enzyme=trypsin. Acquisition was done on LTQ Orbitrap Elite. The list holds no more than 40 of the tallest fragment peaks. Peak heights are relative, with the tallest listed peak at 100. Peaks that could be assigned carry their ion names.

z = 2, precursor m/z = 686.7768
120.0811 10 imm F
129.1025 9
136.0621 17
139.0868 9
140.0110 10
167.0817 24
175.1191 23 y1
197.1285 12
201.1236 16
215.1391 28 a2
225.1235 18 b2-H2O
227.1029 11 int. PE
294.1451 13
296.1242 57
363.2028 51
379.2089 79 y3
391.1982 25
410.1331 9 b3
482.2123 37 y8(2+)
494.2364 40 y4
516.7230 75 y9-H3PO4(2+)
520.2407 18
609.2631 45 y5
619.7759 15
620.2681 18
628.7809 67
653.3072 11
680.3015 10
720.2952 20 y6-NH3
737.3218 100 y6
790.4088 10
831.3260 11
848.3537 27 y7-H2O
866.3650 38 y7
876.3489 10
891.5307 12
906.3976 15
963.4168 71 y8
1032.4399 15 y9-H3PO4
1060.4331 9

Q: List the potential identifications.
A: ELS[Phospho]PEQDDGFR
Confidence in the match: secure, 99%

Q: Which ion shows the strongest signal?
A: m/z 737.3218 corresponds to y6, i.e. the last 6 residues (QDDGFR), charge 1+.

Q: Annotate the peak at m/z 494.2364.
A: It is y4 at m/z 494.2364: the last 4 residues (DGFR), charge 1+.